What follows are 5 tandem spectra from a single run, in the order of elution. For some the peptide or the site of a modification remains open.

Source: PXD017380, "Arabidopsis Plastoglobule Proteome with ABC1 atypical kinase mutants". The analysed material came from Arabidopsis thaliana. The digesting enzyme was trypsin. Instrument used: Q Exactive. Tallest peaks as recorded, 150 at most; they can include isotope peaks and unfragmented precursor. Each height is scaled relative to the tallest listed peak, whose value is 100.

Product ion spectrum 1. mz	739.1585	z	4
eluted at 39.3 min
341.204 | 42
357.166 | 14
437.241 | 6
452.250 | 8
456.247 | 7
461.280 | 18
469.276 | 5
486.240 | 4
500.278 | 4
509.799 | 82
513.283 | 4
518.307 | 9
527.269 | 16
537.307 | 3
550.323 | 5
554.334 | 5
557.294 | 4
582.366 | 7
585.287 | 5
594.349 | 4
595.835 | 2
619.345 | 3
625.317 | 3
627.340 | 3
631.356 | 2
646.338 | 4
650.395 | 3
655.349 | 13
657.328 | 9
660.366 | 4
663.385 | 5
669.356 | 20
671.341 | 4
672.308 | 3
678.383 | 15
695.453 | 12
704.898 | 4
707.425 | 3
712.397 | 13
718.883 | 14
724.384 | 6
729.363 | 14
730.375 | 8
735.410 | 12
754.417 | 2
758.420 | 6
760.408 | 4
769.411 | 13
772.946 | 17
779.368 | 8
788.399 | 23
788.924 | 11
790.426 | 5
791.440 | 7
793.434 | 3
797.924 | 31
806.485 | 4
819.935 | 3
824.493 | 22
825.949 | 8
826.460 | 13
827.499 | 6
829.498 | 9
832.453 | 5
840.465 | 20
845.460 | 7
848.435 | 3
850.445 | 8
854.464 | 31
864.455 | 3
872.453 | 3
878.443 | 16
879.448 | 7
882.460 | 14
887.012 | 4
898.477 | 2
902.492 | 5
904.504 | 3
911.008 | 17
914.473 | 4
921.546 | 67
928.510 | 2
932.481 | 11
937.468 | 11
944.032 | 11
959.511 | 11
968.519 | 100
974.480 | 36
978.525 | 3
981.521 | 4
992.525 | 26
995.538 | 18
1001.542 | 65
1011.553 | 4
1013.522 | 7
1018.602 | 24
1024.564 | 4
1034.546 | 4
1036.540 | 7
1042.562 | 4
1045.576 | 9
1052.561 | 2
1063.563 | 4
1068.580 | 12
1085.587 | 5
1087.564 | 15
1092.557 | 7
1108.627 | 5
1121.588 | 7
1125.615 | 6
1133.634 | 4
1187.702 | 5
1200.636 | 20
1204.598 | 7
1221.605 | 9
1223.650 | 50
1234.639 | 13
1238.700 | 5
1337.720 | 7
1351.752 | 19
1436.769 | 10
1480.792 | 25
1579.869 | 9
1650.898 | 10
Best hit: N[Deamidated]GIAVEKPIYNHVTGLLDPPELIQPPK
Match confidence: 0.95
Competing matches: none
Modified residues: deamidation on N1
Formula: C136H217N33O40
Organism: Arabidopsis thaliana
Stretches of unproven order: N1-V5, K7-N11, Q24-K27
Assignments:
469.276	y4
582.366	y5
695.453	y6
824.493	y7
921.546	y8
461.280	y8²⁺
1018.602	y9
509.799	y9²⁺
1133.634	y10
456.247	b5
585.287	b6
1200.636	b11
669.356	b12²⁺
1436.769	b13
718.883	b13²⁺
769.411	b14²⁺
513.283	b14³⁺
797.924	b15²⁺
854.464	b16²⁺
911.008	b17²⁺
968.519	b18²⁺
791.440	b22³⁺
452.250	y4-NH3
806.485	y7-H2O
1068.580	b10-H2O
760.408	b14-H2O²⁺
788.924	b15-H2O²⁺
845.460	b16-H2O²⁺
902.492	b17-NH3²⁺
959.511	b18-H2O²⁺
1121.588	b21-NH3²⁺
557.294	a6
437.241	internal PPEL
625.317	internal PIYNH
678.383	internal PPELIQ
724.384	internal PIYNHV

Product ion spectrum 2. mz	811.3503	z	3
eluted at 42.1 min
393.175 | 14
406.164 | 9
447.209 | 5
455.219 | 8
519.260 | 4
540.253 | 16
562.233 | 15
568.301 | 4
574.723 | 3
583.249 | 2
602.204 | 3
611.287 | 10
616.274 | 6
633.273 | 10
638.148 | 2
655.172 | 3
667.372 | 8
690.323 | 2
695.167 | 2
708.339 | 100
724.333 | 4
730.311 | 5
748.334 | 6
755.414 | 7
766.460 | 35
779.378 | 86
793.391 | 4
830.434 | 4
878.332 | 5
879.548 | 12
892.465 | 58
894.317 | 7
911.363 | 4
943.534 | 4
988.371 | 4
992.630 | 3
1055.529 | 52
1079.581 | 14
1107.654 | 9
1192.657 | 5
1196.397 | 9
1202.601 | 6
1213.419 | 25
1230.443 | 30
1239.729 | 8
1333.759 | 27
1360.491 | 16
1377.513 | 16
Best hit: QYNLDNM[Dioxidation]M[Oxidation]DGFYIAPAFMDK
Match confidence: 0.90
Competing matches: none
Modified residues: dioxidation on M7 and oxidation on M8
Formula: C107H154N24O35S3
Stretches of unproven order: Q1-L4, D5-N6, M8-G10, F17-K20
Assignments:
540.253	y4
611.287	y5
708.339	y6
779.378	y7
892.465	y8
1055.529	y9
1202.601	y10
519.260	b4
748.334	b6
911.363	b7
1230.443	b10
1377.513	b11
690.323	y6-H2O
616.274	b5-H2O
730.311	b6-H2O
1213.419	b10-NH3
1360.491	b11-NH3
447.209	internal PAFM
562.233	internal PAFMD

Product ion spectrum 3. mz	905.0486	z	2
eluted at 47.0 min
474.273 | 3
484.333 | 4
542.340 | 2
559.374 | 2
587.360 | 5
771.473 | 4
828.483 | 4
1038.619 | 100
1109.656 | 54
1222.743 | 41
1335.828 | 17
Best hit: FVVQLLAPLGC[Propionamide]LPIVR
Match confidence: 0.35
Competing matches: none of these - 0.65
Assignments:
484.333	y4
828.483	y7
1038.619	y9
1109.656	y10
1222.743	y11
1335.828	y12
474.273	b4
587.360	b5
771.473	b7

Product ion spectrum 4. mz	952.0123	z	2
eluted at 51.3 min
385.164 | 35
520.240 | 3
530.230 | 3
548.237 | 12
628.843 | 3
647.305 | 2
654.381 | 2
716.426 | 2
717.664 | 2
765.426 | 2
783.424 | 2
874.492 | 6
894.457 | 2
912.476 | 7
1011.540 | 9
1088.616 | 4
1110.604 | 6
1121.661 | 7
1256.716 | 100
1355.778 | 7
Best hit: [Formyl]-QLDYVPATISALEEVVK
Match confidence: 0.35
Competing matches: none of these - 0.65
Assignments:
716.426	y6
874.492	y8
1088.616	y10
1256.716	y12
1355.778	y13
548.237	b4
647.305	b5
530.230	b4-H2O
520.240	a4

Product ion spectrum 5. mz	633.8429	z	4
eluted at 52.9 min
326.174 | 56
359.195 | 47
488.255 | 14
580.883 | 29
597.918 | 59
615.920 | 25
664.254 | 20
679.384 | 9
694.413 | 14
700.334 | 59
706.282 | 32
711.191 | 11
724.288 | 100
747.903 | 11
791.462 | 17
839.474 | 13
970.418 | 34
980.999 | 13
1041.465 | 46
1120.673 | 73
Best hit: VFLPIDPGVVLLDIAFVPDEPSR with an aluminium ion in place of three protons (+23.958 Da) (unlocalised)
Match confidence: 0.40
Competing matches: none of these - 0.60
Assignments:
488.255	y4
724.288	y6
970.418	y8
1041.465	y9
839.474	b8
706.282	y6-H2O
326.174	internal PID